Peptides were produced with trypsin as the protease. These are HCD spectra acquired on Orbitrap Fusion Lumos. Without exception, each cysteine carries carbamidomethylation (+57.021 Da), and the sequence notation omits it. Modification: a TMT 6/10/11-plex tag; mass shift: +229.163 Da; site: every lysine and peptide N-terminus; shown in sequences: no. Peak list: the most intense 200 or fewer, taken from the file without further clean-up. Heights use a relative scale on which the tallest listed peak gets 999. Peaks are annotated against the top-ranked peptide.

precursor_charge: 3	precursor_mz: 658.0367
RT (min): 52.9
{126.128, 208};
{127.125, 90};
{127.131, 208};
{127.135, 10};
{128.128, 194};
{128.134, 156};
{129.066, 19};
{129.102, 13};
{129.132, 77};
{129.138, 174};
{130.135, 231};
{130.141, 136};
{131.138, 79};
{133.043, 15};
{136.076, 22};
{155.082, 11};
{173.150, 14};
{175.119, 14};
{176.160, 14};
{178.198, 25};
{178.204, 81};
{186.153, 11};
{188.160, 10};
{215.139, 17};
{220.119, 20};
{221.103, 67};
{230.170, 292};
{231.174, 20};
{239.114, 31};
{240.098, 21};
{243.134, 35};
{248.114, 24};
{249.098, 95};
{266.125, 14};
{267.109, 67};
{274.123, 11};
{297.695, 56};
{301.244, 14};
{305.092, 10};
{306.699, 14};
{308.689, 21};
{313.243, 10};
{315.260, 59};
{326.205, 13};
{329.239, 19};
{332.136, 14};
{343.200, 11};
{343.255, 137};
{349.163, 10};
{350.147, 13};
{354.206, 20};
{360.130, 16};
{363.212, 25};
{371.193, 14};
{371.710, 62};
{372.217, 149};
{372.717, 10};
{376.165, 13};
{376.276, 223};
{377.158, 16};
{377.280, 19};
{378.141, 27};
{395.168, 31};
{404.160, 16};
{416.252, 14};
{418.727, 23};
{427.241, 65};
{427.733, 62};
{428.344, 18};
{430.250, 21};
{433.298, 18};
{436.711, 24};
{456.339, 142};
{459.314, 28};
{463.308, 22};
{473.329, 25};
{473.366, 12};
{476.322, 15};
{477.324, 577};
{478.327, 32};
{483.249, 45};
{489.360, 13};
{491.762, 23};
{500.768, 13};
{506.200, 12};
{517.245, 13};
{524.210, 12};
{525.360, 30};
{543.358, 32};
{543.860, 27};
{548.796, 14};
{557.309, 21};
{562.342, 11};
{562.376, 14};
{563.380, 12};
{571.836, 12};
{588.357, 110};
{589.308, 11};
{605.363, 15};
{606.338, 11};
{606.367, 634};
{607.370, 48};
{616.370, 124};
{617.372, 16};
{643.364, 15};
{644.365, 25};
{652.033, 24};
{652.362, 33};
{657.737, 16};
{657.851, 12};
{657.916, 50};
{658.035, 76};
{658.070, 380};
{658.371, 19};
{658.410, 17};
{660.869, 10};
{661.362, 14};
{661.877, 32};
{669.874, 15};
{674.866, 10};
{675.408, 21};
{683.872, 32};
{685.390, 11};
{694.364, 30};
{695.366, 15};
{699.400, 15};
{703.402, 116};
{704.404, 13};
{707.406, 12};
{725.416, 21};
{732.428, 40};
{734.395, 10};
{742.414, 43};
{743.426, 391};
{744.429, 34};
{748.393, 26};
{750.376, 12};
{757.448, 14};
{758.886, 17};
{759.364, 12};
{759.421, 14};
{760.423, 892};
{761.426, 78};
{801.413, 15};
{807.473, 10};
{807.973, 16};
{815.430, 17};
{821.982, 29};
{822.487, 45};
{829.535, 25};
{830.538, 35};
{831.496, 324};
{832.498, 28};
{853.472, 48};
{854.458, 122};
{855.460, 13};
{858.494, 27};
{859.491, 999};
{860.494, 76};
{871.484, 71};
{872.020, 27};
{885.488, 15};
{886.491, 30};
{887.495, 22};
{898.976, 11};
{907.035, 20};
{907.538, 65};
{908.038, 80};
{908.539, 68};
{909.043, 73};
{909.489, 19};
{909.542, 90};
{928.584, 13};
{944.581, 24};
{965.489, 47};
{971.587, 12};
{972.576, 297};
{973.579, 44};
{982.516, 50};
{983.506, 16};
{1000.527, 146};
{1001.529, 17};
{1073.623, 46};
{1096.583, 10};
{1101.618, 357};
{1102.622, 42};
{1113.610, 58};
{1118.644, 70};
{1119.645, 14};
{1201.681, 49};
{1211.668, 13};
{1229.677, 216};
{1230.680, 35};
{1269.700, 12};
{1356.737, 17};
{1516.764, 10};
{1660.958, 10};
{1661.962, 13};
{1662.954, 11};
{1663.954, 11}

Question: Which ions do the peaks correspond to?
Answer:
- y(1), 376.276
- y(2), 477.324
- y(3), 606.367
- y(4), 743.426
- y(4)^2, 372.217
- y(5), 871.484
- y(6), 1000.527
- y(6)^2, 500.768
- y(7), 1113.610
- y(7)^2, 557.309
- y(9), 1269.700
- y(10), 1356.737
- y(11), 1516.764
- y(11)^2, 758.886
- y(12)^2, 815.430
- b(1), 343.255
- b(2), 456.339
- b(3), 616.370
- b(4), 703.402
- b(5), 760.423
- b(6), 859.491
- b(7), 972.576
- b(8), 1101.618
- b(9), 1229.677
- b(10)^2, 683.872
- b(11)^2, 748.393
- y(2)-18, 459.314
- y(3)-18, 588.357
- y(4)-18, 725.416
- y(4)-18^2, 363.212
- y(5)-18, 853.472
- y(5)-17, 854.458
- y(5)-18^2, 427.241
- y(5)-17^2, 427.733
- y(6)-18, 982.516
- y(6)-17, 983.506
- y(6)-18^2, 491.762
- y(7)-17, 1096.583
- y(7)-17^2, 548.796
- y(11)-17^2, 750.376
- b(4)-18, 685.390
- b(5)-18, 742.414
- b(9)-18, 1211.668
- b(10)-18^2, 674.866
- a(1), 315.260
- a(2), 428.344
- a(4), 675.408
- a(5), 732.428
- a(6), 831.496
- a(7), 944.581
- a(8), 1073.623
- a(9), 1201.681
- precursor-18^3, 652.033
- precursor-17^3, 652.362
- precursor^3, 658.035
- internal IE-28, 215.139
- internal HE-28, 239.114
- internal IE, 243.134
- internal HE-18, 249.098
- internal QH, 266.125
- internal HE, 267.109
- internal LC, 274.123
- internal CSG, 305.092
- internal IEQ, 371.193
- internal EQH-18, 377.158
- internal EQH, 395.168
- internal CSGV, 404.160
- internal EQHE, 524.210
- Imm-C(cam), 133.043
- intact tag, 230.170
- reporter, 126.128
- reporter, 127.125
- reporter, 127.131
- reporter, 127.135
- reporter, 128.128
- reporter, 128.134
- reporter, 129.132
- reporter, 129.138
- reporter, 130.135
- reporter, 130.141
- reporter, 131.138
- intact tag iso1, 231.174
- y(4)^2 iso1, 372.717
- y(1) iso1, 377.280
- y(2) iso1, 478.327
- y(3) iso1, 607.370
- b(3) iso1, 617.372
- precursor^3 iso1, 658.371
- b(4) iso1, 704.404
- y(4) iso1, 744.429
- b(5) iso1, 761.426
- a(6) iso1, 832.498
- y(5)-17 iso1, 855.460
- b(6) iso1, 860.494
- b(7) iso1, 973.579
- y(6) iso1, 1001.529
- b(8) iso1, 1102.622
- b(9) iso1, 1230.680

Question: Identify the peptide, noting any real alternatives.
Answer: LLCSGVIEQHETK (99%)

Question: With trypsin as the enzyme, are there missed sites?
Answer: There are none.

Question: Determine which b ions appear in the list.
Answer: b1, b2, b3, b4, b5, b6, b7, b8, b9, b10 and b11.

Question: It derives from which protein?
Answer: Succinyl-CoA:glutarate CoA-transferase (Sugct, Q7TNE1), residues 424 to 436.